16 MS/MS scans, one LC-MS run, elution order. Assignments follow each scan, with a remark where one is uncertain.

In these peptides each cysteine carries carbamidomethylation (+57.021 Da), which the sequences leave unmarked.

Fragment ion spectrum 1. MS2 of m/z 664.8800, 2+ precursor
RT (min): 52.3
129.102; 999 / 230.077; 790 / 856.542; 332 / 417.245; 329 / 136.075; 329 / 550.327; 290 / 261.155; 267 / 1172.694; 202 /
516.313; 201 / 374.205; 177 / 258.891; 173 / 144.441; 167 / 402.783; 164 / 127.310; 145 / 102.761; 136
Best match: IDAGKDVIVGVNK via the M+1 peak
Confidence in the match: high, 90%
Protein: Probable methylmalonyl-CoA mutase, mitochondrial (mmcm-1, Q23381)
Position in protein: 471-483
Measured neutral mass: 1327.745 Da (M+1 peak)
Explained peaks: 129.102 is y1-H2O, 261.155 is y2, 417.245 is y4, 516.313 is y5, 550.327 is y11^2

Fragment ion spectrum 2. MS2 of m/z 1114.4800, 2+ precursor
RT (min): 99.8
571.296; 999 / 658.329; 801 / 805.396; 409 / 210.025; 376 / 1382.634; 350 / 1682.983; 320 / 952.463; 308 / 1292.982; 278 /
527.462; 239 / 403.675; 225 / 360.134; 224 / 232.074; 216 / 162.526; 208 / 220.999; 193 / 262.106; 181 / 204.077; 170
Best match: ACNLEEEGENEFFSPNNAR via the M+1 peak
Confidence in the match: moderate, 80%
Measured neutral mass: 2226.945 Da (M+1 peak)
Explained peaks: 204.077 is a2, 232.074 is b2, 571.296 is y5, 658.329 is y6, 805.396 is y7, 952.463 is y8

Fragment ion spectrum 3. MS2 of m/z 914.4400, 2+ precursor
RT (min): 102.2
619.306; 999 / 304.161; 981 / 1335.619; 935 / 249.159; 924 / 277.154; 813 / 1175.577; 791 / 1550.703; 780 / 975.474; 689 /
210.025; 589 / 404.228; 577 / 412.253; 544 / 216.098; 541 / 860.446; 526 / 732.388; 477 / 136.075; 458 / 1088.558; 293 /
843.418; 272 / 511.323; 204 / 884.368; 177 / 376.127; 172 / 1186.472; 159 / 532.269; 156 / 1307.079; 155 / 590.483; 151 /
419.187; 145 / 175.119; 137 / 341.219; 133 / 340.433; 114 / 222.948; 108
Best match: YLSQCSLDQLSIDER via the M+1 peak
Confidence in the match: very high, 99%
Protein: DUF2013 domain-containing protein (CELE_F41G3.6, Q20287)
Position in protein: 137-151
Measured neutral mass: 1826.865 Da (M+1 peak)
Explained peaks: 136.075 is Imm-Y, 175.119 is y1, 216.098 is internal-SQ, 249.159 is a2, 277.154 is b2, 304.161 is y2, 376.127 is internal-SQC, 419.187 is y3, 532.269 is y4, 619.306 is y5, 732.388 is y6, 843.418 is y7-NH3, 860.446 is y7, 975.474 is y8, 1088.558 is y9, 1335.619 is y11, 1550.703 is y13

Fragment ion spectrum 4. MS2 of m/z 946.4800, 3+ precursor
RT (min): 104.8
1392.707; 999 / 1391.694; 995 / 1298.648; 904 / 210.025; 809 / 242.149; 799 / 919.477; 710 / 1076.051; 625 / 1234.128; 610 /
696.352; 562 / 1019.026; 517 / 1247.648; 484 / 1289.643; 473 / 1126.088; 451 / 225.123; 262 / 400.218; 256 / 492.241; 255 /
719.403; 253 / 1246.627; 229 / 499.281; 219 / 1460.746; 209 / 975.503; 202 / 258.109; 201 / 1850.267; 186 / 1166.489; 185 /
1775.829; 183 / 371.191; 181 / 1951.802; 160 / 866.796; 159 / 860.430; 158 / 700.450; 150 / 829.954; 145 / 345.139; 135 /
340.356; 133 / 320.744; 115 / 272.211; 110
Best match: LQESEVNSIYTLN(deam)VNGQEVVKSETR
Confidence in the match: low, 60%
Lower-ranked matches: LQESEVNSIYTLNVN(deam)GQEVVKSETR [very low, 20%]
Measured neutral mass: 2836.418 Da
Explained peaks (top candidate): 225.123 is b2-NH3, 242.149 is b2, 258.109 is internal-QE, 345.139 is internal-QES, 371.191 is b3, 492.241 is y4, 719.403 is y6, 919.477 is y16^2, 1126.088 is y20^2, 1234.128 is y22^2, 1246.627 is y11, 1289.643 is y23-H2O^2, 1298.648 is y23^2, 1460.746 is y13

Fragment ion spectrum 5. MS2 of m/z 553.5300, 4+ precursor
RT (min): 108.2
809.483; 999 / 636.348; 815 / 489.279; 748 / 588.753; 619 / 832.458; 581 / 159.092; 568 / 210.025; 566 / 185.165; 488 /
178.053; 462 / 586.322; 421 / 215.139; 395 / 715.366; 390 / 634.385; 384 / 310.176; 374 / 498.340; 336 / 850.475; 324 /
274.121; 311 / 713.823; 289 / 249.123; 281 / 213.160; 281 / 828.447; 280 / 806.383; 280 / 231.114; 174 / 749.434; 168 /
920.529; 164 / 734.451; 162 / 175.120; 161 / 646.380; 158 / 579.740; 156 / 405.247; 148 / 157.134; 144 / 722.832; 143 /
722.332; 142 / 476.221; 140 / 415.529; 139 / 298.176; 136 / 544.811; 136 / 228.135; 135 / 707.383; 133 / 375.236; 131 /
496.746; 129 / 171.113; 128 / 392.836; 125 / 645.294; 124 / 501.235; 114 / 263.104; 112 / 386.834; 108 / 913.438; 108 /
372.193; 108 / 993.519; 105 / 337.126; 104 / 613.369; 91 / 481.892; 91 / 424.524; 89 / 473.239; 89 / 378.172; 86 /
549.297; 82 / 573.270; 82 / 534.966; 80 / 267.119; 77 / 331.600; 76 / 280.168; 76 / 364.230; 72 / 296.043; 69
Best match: EHNDRLCHNLATLFNSLR via the M+1 peak
Confidence in the match: high, 90%
Protein: Ubiquitin carboxyl-terminal hydrolase 14 (usp-14, Q17361)
Position in protein: 138-155
Measured neutral mass: 2210.091 Da (M+1 peak)
Explained peaks: 175.120 is y1, 375.236 is y3, 392.836 is b9^3, 489.279 is y4, 588.753 is b9^2, 636.348 is y5, 645.294 is b10^2, 722.332 is b12-H2O^2, 722.832 is b12-H2O^2 M+1, 749.434 is y6, 850.475 is y7

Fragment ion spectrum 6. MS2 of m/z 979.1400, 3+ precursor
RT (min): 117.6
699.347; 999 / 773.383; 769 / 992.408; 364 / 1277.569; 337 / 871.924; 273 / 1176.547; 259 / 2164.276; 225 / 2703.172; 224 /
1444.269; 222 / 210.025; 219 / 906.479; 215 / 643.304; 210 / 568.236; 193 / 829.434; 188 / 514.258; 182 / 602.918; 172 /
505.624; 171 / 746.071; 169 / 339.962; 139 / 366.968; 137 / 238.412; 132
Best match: YRGHLDNISNN(deam)LFLTAINADNGEMNK
Confidence in the match: very low, 15%
Lower-ranked matches: YRGHLDN(deam)ISNNLFLTAINADNGEMNK [very low, 15%]; YRGHLDNISNNLFLTAINADNGEMNK via the M+1 peak [very low, 15%]; YRGHLDNISN(deam)NLFLTAINADNGEMNK [very low, 15%]
Measured neutral mass: 2934.398 Da
Explained peaks (top candidate): 514.258 is b4, 643.304 is b11^2, 773.383 is b13^2, 871.924 is b15-NH3^2, 992.408 is y9, 1176.547 is y11, 1277.569 is y12

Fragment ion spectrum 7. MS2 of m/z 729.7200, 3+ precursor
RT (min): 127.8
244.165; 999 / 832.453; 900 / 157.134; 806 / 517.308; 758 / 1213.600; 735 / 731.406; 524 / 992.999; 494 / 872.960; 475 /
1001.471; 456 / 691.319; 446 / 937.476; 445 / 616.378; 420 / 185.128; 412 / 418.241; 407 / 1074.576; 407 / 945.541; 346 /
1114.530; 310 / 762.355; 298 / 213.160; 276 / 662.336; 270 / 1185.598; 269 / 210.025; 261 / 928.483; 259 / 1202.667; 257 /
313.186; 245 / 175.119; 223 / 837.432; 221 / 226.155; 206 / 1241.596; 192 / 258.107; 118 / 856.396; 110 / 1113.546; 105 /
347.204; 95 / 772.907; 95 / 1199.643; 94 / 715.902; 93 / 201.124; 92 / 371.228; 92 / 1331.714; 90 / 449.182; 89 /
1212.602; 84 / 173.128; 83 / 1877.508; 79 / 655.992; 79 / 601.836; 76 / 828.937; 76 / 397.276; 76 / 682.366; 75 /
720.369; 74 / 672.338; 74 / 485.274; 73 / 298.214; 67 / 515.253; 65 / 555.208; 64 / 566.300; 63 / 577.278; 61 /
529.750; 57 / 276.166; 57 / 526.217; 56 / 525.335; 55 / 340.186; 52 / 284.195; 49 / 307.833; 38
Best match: AIQEAEDVQKELTDVVAATR via the M+1 peak
Confidence in the match: very high, 99%
Protein: Non-muscle myosin heavy chain II (nmy-2, Q22869)
Position in protein: 1433-1452
Measured neutral mass: 2186.138 Da (M+1 peak)
Explained peaks: 157.134 is a2, 175.119 is y1, 185.128 is b2, 258.107 is internal-QE, 276.166 is y2, 313.186 is b3, 347.204 is y3, 371.228 is internal-KEL, 418.241 is y4, 485.274 is internal-VQKE, 517.308 is y5, 601.836 is y11^2, 616.378 is y6, 731.406 is y7, 772.907 is y14^2, 828.937 is y15-NH3^2, 832.453 is y8, 837.432 is y15^2, 856.396 is b8, 872.960 is y16^2, 928.483 is y17-H2O^2, 937.476 is y17^2, 945.541 is y9, 992.999 is y18-NH3^2, 1074.576 is y10, 1202.667 is y11, 1213.600 is a11, 1241.596 is b11

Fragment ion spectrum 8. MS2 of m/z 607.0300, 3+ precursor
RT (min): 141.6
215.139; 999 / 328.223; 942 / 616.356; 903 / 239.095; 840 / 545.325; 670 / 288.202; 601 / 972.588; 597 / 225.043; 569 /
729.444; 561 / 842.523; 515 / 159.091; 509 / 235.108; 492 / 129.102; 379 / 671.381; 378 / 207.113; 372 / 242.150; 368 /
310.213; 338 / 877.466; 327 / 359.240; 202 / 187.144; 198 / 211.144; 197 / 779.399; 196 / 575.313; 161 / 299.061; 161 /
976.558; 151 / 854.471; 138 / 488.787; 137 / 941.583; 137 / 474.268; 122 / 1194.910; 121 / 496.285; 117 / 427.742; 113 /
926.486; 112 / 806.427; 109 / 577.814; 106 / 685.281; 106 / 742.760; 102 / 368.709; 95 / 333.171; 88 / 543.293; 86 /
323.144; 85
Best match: KHNTSVPLVLLAWALR via the M+1 peak
Confidence in the match: high, 90%
Protein: NADP-dependent oxidoreductase domain-containing protein (CELE_F53F1.2, P91997)
Position in protein: 230-245
Measured neutral mass: 1818.068 Da (M+1 peak)
Explained peaks: 159.091 is Imm-W, 288.202 is y2, 310.213 is internal-VPL, 359.240 is y3, 488.787 is b9^2, 545.325 is y4, 616.356 is y5, 729.444 is y6, 842.523 is y7, 941.583 is y8, 976.558 is b9

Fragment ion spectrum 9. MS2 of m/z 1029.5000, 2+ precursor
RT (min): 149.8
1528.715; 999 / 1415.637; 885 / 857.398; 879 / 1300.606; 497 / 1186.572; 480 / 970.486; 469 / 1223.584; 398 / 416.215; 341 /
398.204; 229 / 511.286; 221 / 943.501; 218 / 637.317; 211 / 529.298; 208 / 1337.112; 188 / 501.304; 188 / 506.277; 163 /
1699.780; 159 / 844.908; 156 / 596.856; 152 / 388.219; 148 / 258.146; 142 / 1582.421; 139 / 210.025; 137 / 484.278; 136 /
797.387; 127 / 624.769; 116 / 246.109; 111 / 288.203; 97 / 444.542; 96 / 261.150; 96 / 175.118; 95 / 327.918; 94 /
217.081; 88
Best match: IGTSGILDNSELGYMSMIR via the M+1 peak
Confidence in the match: very high, 99%
Protein: CHK kinase-like domain-containing protein (C29F7.2, O17621)
Position in protein: 30-48
Measured neutral mass: 2056.985 Da (M+1 peak)
Explained peaks: 175.118 is y1, 217.081 is internal-SE, 246.109 is internal-GTS, 258.146 is internal-SGI, 288.203 is y2, 388.219 is a5, 398.204 is b5-H2O, 416.215 is b5, 501.304 is a6, 506.277 is y4, 511.286 is b6-H2O, 529.298 is b6, 637.317 is y5, 857.398 is y7, 970.486 is y8, 1186.572 is y10, 1300.606 is y11, 1415.637 is y12, 1528.715 is y13

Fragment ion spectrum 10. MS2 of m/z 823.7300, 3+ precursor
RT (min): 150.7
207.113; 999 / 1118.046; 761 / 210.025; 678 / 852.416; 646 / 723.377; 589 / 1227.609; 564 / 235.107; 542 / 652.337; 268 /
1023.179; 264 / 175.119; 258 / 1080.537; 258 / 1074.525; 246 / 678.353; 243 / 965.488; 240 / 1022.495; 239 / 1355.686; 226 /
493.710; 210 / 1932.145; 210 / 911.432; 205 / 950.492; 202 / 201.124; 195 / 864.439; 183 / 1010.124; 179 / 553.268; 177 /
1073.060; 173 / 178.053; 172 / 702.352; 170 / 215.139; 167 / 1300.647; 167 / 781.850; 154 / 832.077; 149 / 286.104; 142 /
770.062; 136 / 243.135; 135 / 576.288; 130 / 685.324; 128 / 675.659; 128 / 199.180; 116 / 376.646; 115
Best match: AYSCEIELFKFDIEAVNTYR via the M+1 peak
Confidence in the match: very high, 99%
Protein: 6-phosphofructo-2-kinase domain-containing protein (pfkb-1.1, Q9N590)
Position in protein: 427-446
Measured neutral mass: 2468.168 Da (M+1 peak)
Explained peaks: 175.119 is y1, 207.113 is a2, 215.139 is internal-EI-CO, 235.107 is b2, 243.135 is internal-EI, 553.268 is y4, 652.337 is y5, 678.353 is y11^2, 723.377 is y6, 852.416 is y7, 864.439 is y14-NH3^2, 965.488 is y8, 1080.537 is y9, 1227.609 is y10, 1355.686 is y11

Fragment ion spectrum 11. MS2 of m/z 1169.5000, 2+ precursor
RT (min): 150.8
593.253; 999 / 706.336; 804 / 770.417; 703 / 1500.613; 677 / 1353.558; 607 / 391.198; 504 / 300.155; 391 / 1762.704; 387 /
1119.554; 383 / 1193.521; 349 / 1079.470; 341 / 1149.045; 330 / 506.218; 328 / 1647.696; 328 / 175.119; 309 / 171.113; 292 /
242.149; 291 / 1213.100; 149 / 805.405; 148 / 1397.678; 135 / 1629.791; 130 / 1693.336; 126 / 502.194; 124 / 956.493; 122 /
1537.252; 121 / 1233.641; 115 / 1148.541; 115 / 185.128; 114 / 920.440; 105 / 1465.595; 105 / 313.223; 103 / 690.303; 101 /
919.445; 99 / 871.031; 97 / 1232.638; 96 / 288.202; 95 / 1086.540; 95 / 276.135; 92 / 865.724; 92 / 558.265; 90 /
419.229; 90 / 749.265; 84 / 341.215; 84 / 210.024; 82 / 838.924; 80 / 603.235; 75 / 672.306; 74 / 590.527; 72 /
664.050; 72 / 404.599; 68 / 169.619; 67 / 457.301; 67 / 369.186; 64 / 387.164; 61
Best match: AVEFQDFFCNCNVLSDTDR via the M+1 peak
Confidence in the match: very high, 99%
Protein: Puromycin-sensitive aminopeptidase (pam-1, Q4TT88)
Position in protein: 893-911
Measured neutral mass: 2336.985 Da (M+1 peak)
Explained peaks: 171.113 is b2, 175.119 is y1, 276.135 is internal-FQ, 300.155 is b3, 391.198 is y3, 506.218 is y4, 558.265 is b5-NH3, 593.253 is y5, 672.306 is b6-H2O, 690.303 is b6, 706.336 is y6, 805.405 is y7, 919.445 is y8, 1079.470 is y9, 1193.521 is y10, 1353.558 is y11, 1500.613 is y12, 1647.696 is y13, 1762.704 is y14

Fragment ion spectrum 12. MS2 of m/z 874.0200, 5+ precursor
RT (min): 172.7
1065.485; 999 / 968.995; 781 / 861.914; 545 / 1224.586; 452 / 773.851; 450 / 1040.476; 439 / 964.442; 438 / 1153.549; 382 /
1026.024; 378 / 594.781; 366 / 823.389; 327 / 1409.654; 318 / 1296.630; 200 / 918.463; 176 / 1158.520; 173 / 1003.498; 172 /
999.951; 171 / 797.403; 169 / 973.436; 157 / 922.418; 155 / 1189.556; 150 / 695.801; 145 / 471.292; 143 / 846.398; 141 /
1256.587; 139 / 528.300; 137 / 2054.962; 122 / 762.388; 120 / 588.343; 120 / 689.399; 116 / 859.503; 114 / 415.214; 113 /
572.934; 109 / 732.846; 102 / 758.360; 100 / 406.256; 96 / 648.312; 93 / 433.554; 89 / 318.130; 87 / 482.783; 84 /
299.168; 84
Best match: STELFLAEHPHMASEYTANWLTIEALNAAIDFNEEKMK via the M+1 peak
Confidence in the match: high, 90%
Protein: Probable Hsp90 co-chaperone cdc37 (cdc-37, O02108)
Position in protein: 169-206
Measured neutral mass: 4365.064 Da (M+1 peak)
Explained peaks: 318.130 is b3, 406.256 is y3, 415.214 is internal-TIEA, 648.312 is y11^2, 732.846 is b13^2, 762.388 is b7, 797.403 is y14^2, 861.914 is y15^2, 918.463 is y16^2, 922.418 is b16^2, 968.995 is y17^2, 1040.476 is y8, 1065.485 is b19^2, 1153.549 is y9, 1158.520 is b20^2, 1224.586 is y10, 1256.587 is b22-H2O^2, 1409.654 is y12

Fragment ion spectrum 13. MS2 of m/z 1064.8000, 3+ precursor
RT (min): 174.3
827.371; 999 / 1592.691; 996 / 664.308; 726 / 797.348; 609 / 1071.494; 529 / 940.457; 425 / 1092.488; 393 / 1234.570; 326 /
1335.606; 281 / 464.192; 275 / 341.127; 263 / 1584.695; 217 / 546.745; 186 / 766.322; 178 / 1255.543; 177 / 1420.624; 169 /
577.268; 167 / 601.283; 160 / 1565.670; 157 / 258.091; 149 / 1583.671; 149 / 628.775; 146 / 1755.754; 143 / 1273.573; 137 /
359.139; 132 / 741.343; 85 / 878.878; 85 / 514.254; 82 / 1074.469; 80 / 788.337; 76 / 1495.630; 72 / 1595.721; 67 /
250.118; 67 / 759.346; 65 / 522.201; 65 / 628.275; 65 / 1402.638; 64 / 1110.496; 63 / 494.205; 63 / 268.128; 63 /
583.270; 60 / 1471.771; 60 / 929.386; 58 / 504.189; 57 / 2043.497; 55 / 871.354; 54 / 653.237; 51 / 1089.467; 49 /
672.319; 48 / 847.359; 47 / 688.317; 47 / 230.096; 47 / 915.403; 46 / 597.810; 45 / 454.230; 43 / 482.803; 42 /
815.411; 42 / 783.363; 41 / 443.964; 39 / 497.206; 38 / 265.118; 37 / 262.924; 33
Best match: SPSSLESASYTYFYP(ox)CTYMLYSICER via the M+1 peak
Confidence in the match: very high, 99%
Protein: C-type lectin domain-containing protein 87 (clec-87, Q9XVS3)
Position in protein: 199-224
Measured neutral mass: 3191.378 Da (M+1 peak)
Explained peaks: 265.118 is internal-YT, 454.230 is b5-H2O, 464.192 is y3, 514.254 is internal-PSSLE, 577.268 is y4, 583.270 is b6-H2O, 601.283 is b6, 664.308 is y5, 688.317 is b7, 741.343 is b8-H2O, 759.346 is b8, 827.371 is y6, 940.457 is y7, 1071.494 is y8, 1092.488 is b11-H2O, 1110.496 is b11, 1234.570 is y9, 1255.543 is b12-H2O, 1273.573 is b12, 1335.606 is y10, 1420.624 is b13, 1495.630 is y11, 1565.670 is b14-H2O, 1583.671 is b14

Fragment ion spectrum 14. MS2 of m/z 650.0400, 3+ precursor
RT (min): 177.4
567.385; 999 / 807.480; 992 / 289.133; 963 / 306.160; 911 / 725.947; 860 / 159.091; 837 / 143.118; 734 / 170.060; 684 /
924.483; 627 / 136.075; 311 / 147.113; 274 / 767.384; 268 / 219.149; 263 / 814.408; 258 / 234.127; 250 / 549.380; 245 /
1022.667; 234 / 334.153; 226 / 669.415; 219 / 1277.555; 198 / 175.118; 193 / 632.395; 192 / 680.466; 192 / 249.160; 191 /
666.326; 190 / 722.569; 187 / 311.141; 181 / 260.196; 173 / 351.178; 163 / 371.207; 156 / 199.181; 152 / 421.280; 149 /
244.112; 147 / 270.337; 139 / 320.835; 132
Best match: WFYLTDVVKDLPPLIK via the M+1 peak
Confidence in the match: very high, 99%
Protein: 3-hydroxyanthranilate 3,4-dioxygenase (haao-1, Q19341)
Position in protein: 133-148
Measured neutral mass: 1947.098 Da (M+1 peak)
Explained peaks: 136.075 is Imm-Y, 147.113 is y1, 159.091 is Imm-W, 260.196 is y2, 306.160 is a2, 311.141 is internal-FY, 334.153 is b2, 421.280 is internal-LPPL, 567.385 is y5, 669.415 is y12^2, 680.466 is y6, 725.947 is y13^2, 807.480 is y14^2, 1022.667 is y9

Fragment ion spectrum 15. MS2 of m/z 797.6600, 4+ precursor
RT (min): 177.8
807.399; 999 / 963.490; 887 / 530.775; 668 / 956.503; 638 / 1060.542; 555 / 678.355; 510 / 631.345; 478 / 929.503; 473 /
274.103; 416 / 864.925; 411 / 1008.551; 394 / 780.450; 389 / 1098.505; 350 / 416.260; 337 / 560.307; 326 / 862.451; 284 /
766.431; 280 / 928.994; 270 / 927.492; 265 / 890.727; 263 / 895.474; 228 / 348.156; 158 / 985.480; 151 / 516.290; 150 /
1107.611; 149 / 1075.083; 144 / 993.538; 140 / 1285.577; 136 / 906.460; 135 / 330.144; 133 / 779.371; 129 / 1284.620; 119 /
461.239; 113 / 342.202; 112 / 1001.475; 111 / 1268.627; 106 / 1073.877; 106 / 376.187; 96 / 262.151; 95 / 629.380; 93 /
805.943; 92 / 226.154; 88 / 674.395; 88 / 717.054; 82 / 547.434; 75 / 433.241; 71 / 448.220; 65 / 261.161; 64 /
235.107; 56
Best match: VLPSYIVAPGFQAHTLMDWPGVEFDLQR via the M+1 peak
Confidence in the match: high, 85%
Protein: MaoC-like domain-containing protein (maoc-1, Q19058)
Position in protein: 50-77
Measured neutral mass: 3186.611 Da (M+1 peak)
Explained peaks: 330.144 is internal-PSY-H2O, 348.156 is internal-PSY, 376.187 is internal-VEF, 416.260 is y3, 461.239 is internal-LPSY, 530.775 is y9^2, 560.307 is b5, 631.345 is internal-PSYIVA, 678.355 is y5, 807.399 is y6, 906.460 is y7, 963.490 is y8, 1060.542 is y9

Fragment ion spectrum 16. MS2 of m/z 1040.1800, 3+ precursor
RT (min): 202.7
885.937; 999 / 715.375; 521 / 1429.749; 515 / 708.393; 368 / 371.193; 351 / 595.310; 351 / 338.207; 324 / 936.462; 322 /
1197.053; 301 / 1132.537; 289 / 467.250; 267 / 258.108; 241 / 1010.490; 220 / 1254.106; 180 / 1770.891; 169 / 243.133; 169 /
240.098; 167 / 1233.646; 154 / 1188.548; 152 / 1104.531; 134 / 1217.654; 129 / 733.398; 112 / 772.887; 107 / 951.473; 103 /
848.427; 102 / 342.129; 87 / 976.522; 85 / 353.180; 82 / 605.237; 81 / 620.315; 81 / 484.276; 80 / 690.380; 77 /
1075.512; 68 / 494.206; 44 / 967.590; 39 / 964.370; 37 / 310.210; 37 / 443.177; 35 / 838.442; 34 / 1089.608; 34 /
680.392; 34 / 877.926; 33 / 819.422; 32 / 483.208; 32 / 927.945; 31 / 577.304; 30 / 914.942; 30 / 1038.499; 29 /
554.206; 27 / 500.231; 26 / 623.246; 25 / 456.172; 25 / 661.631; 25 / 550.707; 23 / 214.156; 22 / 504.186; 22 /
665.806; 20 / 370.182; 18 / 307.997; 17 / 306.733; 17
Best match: QIIEQIEGGMFTPEDPDQLKDLSNMLR via the M+1 peak
Confidence in the match: low, 50%
Lower-ranked matches: Q(deam)IIEQIEGGMFTPEDPDQLKDLSNMLR [low, 40%]
Protein: Alpha-1,4 glucan phosphorylase (pygl-1, Q9N5U1)
Position in protein: 778-804
Measured neutral mass: 3117.518 Da (M+1 peak)
Explained peaks (top candidate): 214.156 is a2, 240.098 is internal-EQ-H2O, 243.133 is internal-IE, 258.108 is internal-EQ, 338.207 is b3-NH3, 342.129 is internal-PED, 353.180 is internal-IEQ-H2O, 371.193 is internal-IEQ, 443.177 is internal-TPED, 456.172 is internal-DPDQ, 467.250 is b4-NH3, 484.276 is b4, 500.231 is internal-EQIE, 554.206 is internal-PEDPD, 595.310 is b5-NH3, 620.315 is y5, 708.393 is b6-NH3, 715.375 is y12^2, 733.398 is y6, 772.887 is y13^2, 848.427 is y7, 885.937 is y15^2, 927.945 is y16-NH3^2, 936.462 is y16^2, 951.473 is b9-NH3, 976.522 is y8, 1075.512 is y18^2, 1089.608 is y9, 1132.537 is y20^2, 1188.548 is y21-NH3^2, 1197.053 is y21^2, 1217.654 is y10, 1429.749 is y12

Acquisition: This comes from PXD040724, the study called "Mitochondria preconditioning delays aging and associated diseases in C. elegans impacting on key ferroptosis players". The sample was prepared from Caenorhabditis elegans. Recorded for this sample: material: whole worms; extract: tryptic digest of worm lysate. Peptides were generated by digestion with trypsin. Measured on Q Exactive.